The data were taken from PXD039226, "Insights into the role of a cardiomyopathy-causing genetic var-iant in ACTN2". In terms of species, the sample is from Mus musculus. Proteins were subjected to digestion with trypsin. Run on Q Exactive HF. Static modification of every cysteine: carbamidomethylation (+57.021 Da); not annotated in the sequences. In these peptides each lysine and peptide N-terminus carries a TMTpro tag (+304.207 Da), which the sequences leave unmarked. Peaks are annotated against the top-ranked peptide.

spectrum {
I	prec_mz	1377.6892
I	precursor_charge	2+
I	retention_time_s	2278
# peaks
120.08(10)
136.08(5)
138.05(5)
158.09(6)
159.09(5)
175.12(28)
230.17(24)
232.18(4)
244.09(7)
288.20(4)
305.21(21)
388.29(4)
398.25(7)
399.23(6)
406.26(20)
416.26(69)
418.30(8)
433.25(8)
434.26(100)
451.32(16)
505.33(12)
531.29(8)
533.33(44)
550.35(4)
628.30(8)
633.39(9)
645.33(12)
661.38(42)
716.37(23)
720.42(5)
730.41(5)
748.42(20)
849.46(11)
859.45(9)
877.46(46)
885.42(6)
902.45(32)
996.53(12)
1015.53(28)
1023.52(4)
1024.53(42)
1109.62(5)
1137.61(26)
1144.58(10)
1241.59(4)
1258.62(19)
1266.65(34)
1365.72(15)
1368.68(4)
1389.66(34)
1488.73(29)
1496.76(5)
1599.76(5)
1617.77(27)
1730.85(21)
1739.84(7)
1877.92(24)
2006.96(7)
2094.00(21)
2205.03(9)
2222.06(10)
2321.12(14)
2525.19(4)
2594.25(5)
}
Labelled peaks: y1 +R = 175.12; y2 +I = 288.20; y3 +Q = 416.26; y4 +D = 531.29; y5 +N = 645.33; y6 +A = 716.37; y7 +W = 902.45; y8 +I = 1015.53; y9 +E = 1144.58; y10 +N = 1258.62; y11 +M = 1389.66; y12 +V = 1488.73; y13 +E = 1617.77; y14 +I = 1730.85; y15 +F = 1877.92; y16 +E = 2006.96; y17 +S = 2094.00; y18 +Q = 2222.06; y19 +V = 2321.12; b1 +E = 434.26; b2 +V = 533.33; b3 +Q = 661.38; b4 +S = 748.42; b5 +E = 877.46; b6 +F = 1024.53; b7 +I = 1137.61; b8 +E = 1266.65; b9 +V = 1365.72; b10 +M = 1496.76; b12 +NE = 1739.84; y1-NH3 = 158.09; y3-H2O = 398.25; y3-NH3 = 399.23; y5-NH3 = 628.30; y7-NH3 = 885.42; y10-NH3 = 1241.59; y13-H2O = 1599.76; y18-NH3 = 2205.03; b4-H2O = 730.41; b5-H2O = 859.45; a1 = 406.26; a2 = 505.33; a3 = 633.39; a4 = 720.42; a5 = 849.46; a6 = 996.53; a7 = 1109.62; precursor-H2O²⁺ = 1368.68; internal NE = 244.09; imm(F) = 120.08; imm(W) = 159.09; tag ion = 305.21
Rank 1: EVQSEFIEVMNEIWANDQIR (prob. 99%)
Mods: only the fixed ones
Elemental formula: C115[13C]7H189N29[15N]2O39S
Theoretical neutral mass: 2753.3655 Da
Precursor mass error: -0.6 ppm
Share of listed intensity explained: 91%
Backbone bonds with an ion: 19 of 19
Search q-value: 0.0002
Protein: Trifunctional enzyme subunit alpha, mitochondrial (Hadha, Q8BMS1)
Location: 67-86
Species: Mus musculus
Neutral mass: 2753.364 Da